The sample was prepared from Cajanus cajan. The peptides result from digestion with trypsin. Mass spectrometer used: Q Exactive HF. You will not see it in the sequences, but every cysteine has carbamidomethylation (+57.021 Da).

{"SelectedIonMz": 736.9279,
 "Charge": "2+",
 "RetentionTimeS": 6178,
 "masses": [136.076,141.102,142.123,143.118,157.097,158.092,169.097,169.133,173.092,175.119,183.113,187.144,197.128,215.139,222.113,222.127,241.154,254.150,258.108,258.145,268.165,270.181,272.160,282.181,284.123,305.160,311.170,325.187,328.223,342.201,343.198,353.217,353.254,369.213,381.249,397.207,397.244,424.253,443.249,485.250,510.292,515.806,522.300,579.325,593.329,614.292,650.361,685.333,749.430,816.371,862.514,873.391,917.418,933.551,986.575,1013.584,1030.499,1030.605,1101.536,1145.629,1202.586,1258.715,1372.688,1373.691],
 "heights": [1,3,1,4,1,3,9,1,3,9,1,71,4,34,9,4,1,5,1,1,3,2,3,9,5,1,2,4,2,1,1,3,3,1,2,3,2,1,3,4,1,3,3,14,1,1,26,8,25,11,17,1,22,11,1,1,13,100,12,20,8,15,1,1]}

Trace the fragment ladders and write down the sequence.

The precursor is at m/z 736.9279, its charge is 2+, and its neutral mass is 1471.841 Da.

The y ions, taken from the C-terminus, build up from water plus a proton (19.018):
y1 175.119: +156.101 = R
y? 522.300: +347.181 = residues left unassigned
y? 579.325: +57.025 = G
y? 650.361: +71.036 = A
y? 749.430: +99.069 = V
y? 862.514: +113.084 = L/I
y? 933.551: +71.037 = A
y? 1030.605: +97.054 = P
y? 1145.629: +115.024 = D
y? 1258.715: +113.086 = L/I
From the last y ion to the whole peptide (MH+): 214.13 = a gap consistent with L/I + T

The b ions, taken from the N-terminus, build up from a proton (1.007):
b2 215.139: +214.132 = a gap consistent with L/I + T
b3 328.223: +113.084 = L/I
b4 443.249: +115.026 = D

Putting the steps together: {214.132}LDPALVAG{347.181}R. This is not a full sequence. L stands for leucine or isoleucine, which have the same mass.

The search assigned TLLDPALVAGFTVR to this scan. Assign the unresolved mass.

- TL: calculated 214.132, observed 214.132
- FTV: calculated 347.185, observed 347.181
Total: 1471.840 Da calculated, 1471.841 Da from the precursor.

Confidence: near certain, 99%
Identified fragments:
int PA-CO	141.102
y1-NH3	158.092
int PA	169.097
y1	175.119
a2	187.144
b2-H2O	197.128
b2	215.139
int PAL	282.181
int DPA	284.123
b3	328.223
int LLD	342.201
int PALV	381.249
int LDPA	397.207
b4	443.249
y10++	515.806
y4	522.300
y5	579.325
b6-H2O	593.329
y6	650.361
y7	749.430
y8	862.514
y9	933.551
y10-NH3	1013.584
y10	1030.605
y11	1145.629
y12	1258.715